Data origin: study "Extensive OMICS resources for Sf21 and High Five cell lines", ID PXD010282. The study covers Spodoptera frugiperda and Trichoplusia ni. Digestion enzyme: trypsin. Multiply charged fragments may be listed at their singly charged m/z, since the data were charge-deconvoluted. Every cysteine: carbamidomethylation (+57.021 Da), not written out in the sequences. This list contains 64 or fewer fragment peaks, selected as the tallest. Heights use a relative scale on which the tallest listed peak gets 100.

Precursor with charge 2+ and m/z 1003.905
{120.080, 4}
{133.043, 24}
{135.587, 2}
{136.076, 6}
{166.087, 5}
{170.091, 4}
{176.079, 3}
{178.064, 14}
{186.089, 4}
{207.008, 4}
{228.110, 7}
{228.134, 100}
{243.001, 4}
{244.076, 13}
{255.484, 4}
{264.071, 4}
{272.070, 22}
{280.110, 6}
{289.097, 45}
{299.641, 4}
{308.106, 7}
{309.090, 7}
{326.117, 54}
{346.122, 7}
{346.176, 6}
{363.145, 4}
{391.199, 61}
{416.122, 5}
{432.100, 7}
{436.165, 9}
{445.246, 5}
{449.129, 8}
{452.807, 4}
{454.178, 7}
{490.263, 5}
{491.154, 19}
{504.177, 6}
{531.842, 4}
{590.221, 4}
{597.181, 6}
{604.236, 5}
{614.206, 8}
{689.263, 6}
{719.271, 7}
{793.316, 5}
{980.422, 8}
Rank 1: LNYVGGTCDIDGQCQCF
Reliability: 0.99
Not ruled out: none in contention
Theoretical neutral mass: 2005.7968 Da
Matched intensity: 66%
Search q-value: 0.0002
Taxon: Trichoplusia ni
Measured neutral mass: 2005.795 Da
Peak identities: 120.080 imm. F, 133.043 imm. C(cam), 136.076 imm. Y, 166.087 y1, 186.089 int(GQ), 228.134 b2, 289.097 int(QC), 308.106 y2-H2O, 326.117 y2, 391.199 b3, 436.165 y3-H2O, 449.129 int(CQC), 454.178 y3, 490.263 b4, 504.177 int(CDID), 597.181 y4-NH3, 614.206 y4, 980.422 b9